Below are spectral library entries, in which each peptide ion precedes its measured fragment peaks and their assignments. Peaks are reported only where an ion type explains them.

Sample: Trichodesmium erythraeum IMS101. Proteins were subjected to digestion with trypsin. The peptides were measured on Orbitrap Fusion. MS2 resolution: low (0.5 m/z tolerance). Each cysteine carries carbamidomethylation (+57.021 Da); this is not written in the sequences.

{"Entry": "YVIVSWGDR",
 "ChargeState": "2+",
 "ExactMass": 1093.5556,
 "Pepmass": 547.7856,
 "peaks": [[832.38, 1000, "y7"], [235.10, 672, "a2"], [719.29, 584, "y6"], [620.24, 553, "y5"], [833.35, 340, "y7 iso1"], [263.11, 305, "b2"], [720.32, 219, "y6 iso1"], [175.08, 215, "y1"], [533.20, 135, "y4"], [545.30, 115, "b5-NH3"], [159.03, 65, "imm(W)"], [931.50, 54, "y8"], [516.23, 52, "y4-NH3"], [347.13, 51, "y3"], [330.16, 51, "y3-NH3"], [603.21, 51, "y5-NH3"], [376.22, 50, "b3"], [702.30, 50, "y6-NH3"], [787.40, 47, "b7-H2O"], [273.15, 40, "y2-NH3"], [814.41, 35, "y7-H2O"], [272.10, 32, "y2-H2O"]]}
Probability: 99%

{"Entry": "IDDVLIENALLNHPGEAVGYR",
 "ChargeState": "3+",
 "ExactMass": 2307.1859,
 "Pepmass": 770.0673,
 "peaks": [[848.36, 1000, "y8"], [344.10, 499, "b3"], [849.35, 332, "y8 iso1"], [1099.49, 268, "y10"], [1212.55, 228, "y11"], [985.39, 193, "y9"], [443.15, 176, "b4"], [415.19, 131, "a4"], [933.97, 130, "y17++"], [820.90, 118, "y15++"], [229.13, 115, "b2"], [1100.49, 111, "y10 iso1"], [751.37, 107, "y7"], [136.07, 107, "imm(Y)"], [1213.60, 104, "y11 iso1"], [877.41, 100, "y16++"], [756.35, 98, "y14++"], [747.33, 90, "y14-NH3++ or y14-H2O++"], [541.29, 85, "y10-H2O++ or y15-H2O+++"], [201.12, 84, "a2"], [556.25, 82, "b5"], [175.13, 77, "y1"], [565.24, 76, "y5"], [1325.59, 72, "y12"], [986.50, 71, "y9 iso1"], [425.14, 71, "b4-H2O"], [699.30, 65, "y13++"], [663.29, 62, "y12++"]]}
Probability: 99%

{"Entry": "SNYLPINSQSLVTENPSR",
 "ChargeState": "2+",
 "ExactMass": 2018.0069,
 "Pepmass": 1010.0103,
 "peaks": [[201.99, 1000, "b2"], [365.11, 960, "b3"], [1542.74, 919, "y14 iso1"], [1541.67, 861, "y14"], [1217.59, 514, "y11"], [1331.59, 490, "y12"], [802.30, 395, "y7 or b7"], [703.28, 382, "y6"], [771.39, 341, "y14++"], [915.29, 280, "y8"], [136.07, 273, "imm(Y)"], [1130.54, 270, "y10"], [473.22, 269, "y4"], [1332.58, 232, "y12 iso1"], [347.22, 218, "b3-H2O"], [366.12, 211, "b3 iso1"], [342.15, 170, "y3-NH3"]]}
Probability: 99%

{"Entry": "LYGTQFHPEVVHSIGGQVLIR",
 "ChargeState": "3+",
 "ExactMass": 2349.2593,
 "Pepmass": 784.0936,
 "peaks": [[942.47, 1000, "y9"], [742.40, 989, "y7"], [136.16, 691, "imm(Y)"], [743.39, 577, "y7 iso1"], [943.51, 559, "y9 iso1"], [175.18, 496, "y1"], [855.44, 465, "y8"], [1503.82, 460, "y14"], [249.15, 429, "a2"], [1079.56, 410, "y10"], [752.38, 373, "y14++"], [748.37, 310, "b13++"], [685.31, 300, "y6"], [636.23, 297, "b11++"], [819.38, 297, "a7"], [1178.53, 278, "y11"], [639.41, 262, "y12++ or y17+++"], [856.50, 259, "y8 iso1"]]}
Probability: 99%

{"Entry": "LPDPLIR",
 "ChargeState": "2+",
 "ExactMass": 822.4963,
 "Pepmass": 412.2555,
 "peaks": [[498.29, 1000, "y4"], [613.28, 115, "y5"], [175.12, 105, "y1"], [249.63, 68, "y4++"], [401.27, 61, "y3"], [211.10, 51, "b2"], [710.37, 47, "y6"], [481.25, 44, "y4-NH3"], [614.31, 42, "y5 iso1"], [288.17, 36, "y2"], [183.11, 33, "a2"], [271.17, 27, "y2-NH3"], [326.18, 23, "b3"], [158.04, 21, "y1-NH3"]]}
Probability: 99%